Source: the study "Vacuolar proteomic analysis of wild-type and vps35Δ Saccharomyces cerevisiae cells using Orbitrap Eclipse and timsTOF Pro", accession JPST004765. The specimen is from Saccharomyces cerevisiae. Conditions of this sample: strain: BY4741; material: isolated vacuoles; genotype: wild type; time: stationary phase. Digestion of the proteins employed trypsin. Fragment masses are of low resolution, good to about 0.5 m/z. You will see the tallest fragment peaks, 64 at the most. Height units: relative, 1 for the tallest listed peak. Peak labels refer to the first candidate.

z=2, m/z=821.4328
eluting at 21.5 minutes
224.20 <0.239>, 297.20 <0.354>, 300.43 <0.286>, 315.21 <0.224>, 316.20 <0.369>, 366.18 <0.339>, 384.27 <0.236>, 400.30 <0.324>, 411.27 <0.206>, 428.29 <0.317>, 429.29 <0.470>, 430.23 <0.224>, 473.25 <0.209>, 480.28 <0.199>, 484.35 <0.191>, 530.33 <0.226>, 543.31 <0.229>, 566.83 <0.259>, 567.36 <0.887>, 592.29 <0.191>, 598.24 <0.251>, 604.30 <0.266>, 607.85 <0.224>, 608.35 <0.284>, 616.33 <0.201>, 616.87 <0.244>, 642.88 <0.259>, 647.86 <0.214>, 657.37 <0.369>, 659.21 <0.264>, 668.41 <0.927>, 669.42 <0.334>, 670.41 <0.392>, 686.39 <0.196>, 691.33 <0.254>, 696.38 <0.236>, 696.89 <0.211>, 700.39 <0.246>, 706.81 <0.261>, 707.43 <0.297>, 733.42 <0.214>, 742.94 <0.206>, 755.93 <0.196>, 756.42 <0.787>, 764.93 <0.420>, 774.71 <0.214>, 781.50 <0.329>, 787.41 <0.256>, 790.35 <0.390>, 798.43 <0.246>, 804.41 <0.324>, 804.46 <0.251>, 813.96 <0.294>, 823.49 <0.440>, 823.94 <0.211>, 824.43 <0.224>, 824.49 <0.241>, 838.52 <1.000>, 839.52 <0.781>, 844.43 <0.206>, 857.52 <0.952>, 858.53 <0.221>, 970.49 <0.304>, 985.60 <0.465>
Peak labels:
y5 567.36
y6 668.41
y7 781.50
y8 838.52
y9 985.60
y11++ 607.85
y14++ 764.93
b3 315.21
b4 428.29
b5 543.31
b6 657.37
b7 804.41
b3-H2O 297.20
b4-NH3 411.27
b7-NH3 787.41
b8-NH3 844.43
a4 400.30
b14++ or y14-H2O++ 755.93
y6 isotope 669.42
Matches:
  ISNIDNFGLTGQHLL	0.99
Modifications: none
Chemical formula: C73H116N20O23
Precursor mass error: -0.7 ppm
Share of listed intensity explained: 36%
Cleavages seen: 9 of 14
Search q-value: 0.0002
Protein: Altered inheritance of mitochondria protein 6 (AIM6, Q07716)
Measured neutral mass: 1640.851 Da
Cleavage: one end was not made by the enzyme